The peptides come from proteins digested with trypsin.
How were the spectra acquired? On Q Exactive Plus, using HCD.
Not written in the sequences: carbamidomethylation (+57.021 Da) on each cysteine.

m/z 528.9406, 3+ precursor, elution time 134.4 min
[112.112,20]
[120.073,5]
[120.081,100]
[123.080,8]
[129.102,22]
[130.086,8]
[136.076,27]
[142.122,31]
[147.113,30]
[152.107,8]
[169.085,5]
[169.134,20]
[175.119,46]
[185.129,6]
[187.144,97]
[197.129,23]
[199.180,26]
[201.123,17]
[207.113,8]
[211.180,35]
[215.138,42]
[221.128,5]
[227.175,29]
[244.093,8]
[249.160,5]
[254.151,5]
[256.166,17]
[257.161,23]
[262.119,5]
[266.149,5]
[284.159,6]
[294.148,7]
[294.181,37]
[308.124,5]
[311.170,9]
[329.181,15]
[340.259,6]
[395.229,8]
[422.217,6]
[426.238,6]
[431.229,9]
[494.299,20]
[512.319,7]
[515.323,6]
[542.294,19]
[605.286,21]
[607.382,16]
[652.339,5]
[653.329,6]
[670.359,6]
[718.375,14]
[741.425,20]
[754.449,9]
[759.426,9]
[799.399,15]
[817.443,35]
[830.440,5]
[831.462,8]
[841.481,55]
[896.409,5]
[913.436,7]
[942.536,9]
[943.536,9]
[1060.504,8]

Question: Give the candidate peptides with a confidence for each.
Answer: TLNPVFNEQFTFK (confidence 0.99)

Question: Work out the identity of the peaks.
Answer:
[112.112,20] [unknown]
[120.073,5] [unknown]
[120.081,100] [imm. F]
[123.080,8] [unknown]
[129.102,22] [y1-H2O]
[130.086,8] [y1-NH3]
[136.076,27] [unknown]
[142.122,31] [unknown]
[147.113,30] [y1]
[152.107,8] [unknown]
[169.085,5] [unknown]
[169.134,20] [unknown]
[175.119,46] [unknown]
[185.129,6] [unknown]
[187.144,97] [a2]
[197.129,23] [b2-H2O]
[199.180,26] [unknown]
[201.123,17] [unknown]
[207.113,8] [unknown]
[211.180,35] [unknown]
[215.138,42] [b2]
[221.128,5] [unknown]
[227.175,29] [unknown]
[244.093,8] [int(NE)]
[249.160,5] [unknown]
[254.151,5] [unknown]
[256.166,17] [unknown]
[257.161,23] [unknown]
[262.119,5] [int(FN)]
[266.149,5] [unknown]
[284.159,6] [unknown]
[294.148,7] [unknown]
[294.181,37] [y2]
[308.124,5] [unknown]
[311.170,9] [b3-H2O]
[329.181,15] [b3]
[340.259,6] [unknown]
[395.229,8] [y3]
[422.217,6] [unknown]
[426.238,6] [b4]
[431.229,9] [unknown]
[494.299,20] [unknown]
[512.319,7] [unknown]
[515.323,6] [unknown]
[542.294,19] [y4]
[605.286,21] [unknown]
[607.382,16] [unknown]
[652.339,5] [y5-H2O]
[653.329,6] [y5-NH3]
[670.359,6] [y5]
[718.375,14] [unknown]
[741.425,20] [unknown]
[754.449,9] [unknown]
[759.426,9] [unknown]
[799.399,15] [y6]
[817.443,35] [unknown]
[830.440,5] [unknown]
[831.462,8] [unknown]
[841.481,55] [unknown]
[896.409,5] [y7-NH3]
[913.436,7] [y7]
[942.536,9] [unknown]
[943.536,9] [unknown]
[1060.504,8] [y8]